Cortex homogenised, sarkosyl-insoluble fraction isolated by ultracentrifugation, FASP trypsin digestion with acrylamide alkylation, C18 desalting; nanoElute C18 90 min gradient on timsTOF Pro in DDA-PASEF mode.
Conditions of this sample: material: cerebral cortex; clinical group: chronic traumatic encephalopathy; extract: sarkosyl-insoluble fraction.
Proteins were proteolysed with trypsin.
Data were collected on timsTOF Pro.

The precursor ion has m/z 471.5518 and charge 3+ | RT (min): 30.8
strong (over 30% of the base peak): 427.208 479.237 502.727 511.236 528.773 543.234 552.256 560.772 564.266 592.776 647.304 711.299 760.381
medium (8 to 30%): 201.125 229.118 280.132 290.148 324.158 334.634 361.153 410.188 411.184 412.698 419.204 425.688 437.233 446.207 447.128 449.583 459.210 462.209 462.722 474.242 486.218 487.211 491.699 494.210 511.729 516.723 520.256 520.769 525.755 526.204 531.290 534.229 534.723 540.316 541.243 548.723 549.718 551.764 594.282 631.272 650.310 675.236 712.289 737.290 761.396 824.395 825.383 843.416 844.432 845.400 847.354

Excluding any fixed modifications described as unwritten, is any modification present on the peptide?
Yes, oxidation on M5 and oxidation on M7.

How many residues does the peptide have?
Number of residues: 11.

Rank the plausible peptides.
{"DIVNM(ox)LM(ox)HHDR": "almost certain, 99%"}

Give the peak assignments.
y2 (290.148), y3 (427.208), y4 (564.266), y5 (711.299), y6 (824.395), y6²⁺ (412.698), y7²⁺ (486.218), y8²⁺ (543.234), y9²⁺ (592.776), b2 (229.118), y3-NH3 (410.188), y5-CH4SO (647.304), y8-CH4SO²⁺ (511.236), y8-H2O²⁺ (534.229), y8-NH3²⁺ (534.723), y9-CH4SO²⁺ (560.772), a2 (201.125), IVNM(ox) internal (474.242)

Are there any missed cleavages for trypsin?
No, none.

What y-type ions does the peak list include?
y2, y3, y4, y5, y6, y7, y8 and y9.